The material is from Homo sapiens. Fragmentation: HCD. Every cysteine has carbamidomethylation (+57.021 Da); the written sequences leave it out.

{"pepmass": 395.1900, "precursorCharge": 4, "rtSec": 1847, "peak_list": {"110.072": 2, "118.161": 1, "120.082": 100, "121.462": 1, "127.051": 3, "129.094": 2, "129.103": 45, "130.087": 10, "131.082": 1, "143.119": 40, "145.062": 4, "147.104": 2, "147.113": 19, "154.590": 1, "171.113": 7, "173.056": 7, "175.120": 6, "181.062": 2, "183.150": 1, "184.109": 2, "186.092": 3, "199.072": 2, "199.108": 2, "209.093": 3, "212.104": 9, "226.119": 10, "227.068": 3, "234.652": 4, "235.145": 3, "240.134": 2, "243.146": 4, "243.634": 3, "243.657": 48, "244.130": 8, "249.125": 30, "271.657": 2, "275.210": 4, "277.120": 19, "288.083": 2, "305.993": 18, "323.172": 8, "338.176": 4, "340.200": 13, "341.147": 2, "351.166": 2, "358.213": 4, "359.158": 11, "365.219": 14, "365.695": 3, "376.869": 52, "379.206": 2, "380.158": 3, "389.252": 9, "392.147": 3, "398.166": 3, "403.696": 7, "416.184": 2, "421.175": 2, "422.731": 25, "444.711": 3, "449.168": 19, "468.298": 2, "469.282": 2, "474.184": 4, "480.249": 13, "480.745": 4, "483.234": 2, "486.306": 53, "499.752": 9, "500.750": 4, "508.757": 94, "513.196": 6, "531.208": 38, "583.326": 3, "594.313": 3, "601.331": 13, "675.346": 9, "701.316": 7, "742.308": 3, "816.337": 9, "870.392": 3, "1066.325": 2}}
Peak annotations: 120.082 [imm. F]; 129.103 [y(1)-H2O]; 130.087 [y(1)-NH3]; 143.119 [internal-GL-CO]; 145.062 [internal-DG-CO]; 147.113 [y(1)]; 171.113 [internal-GL]; 173.056 [internal-DG]; 184.109 [internal-PN-CO]; 212.104 [internal-PN]; 235.145 [y(4)-NH3(2+)]; 243.146 [internal-NK]; 243.657 [y(4)(2+)]; 244.130 [internal-DK]; 249.125 [a(2)]; 275.210 [y(2)]; 277.120 [b(2)]; 288.083 [internal-GDD]; 340.200 [internal-PNK]; 359.158 [internal-DDK]; 365.219 [y(6)(2+)]; 389.252 [y(3)]; 392.147 [b(3)]; 421.175 [a(4)]; 422.731 [y(7)(2+)]; 449.168 [b(4)]; 468.298 [y(4)-H2O]; 469.282 [y(4)-NH3]; 474.184 [internal-DDKD]; 480.249 [y(8)(2+)]; 486.306 [y(4)]; 499.752 [y(9)-H2O(2+)]; 508.757 [y(9)(2+)]; 583.326 [y(5)-H2O]; 601.331 [y(5)]
Proposed peptide: FEDGLGDDKDPNKK, probability 0.90
Modifications: none
Calculated mass: 1576.7369 Da
Precursor error: -3.8 ppm
Share of listed intensity explained: 71%
Backbone bonds with an ion: 12 of 13
Source protein: Spermatid perinuclear RNA-binding protein (STRBP, Q96SI9)
Protein's organism: Homo sapiens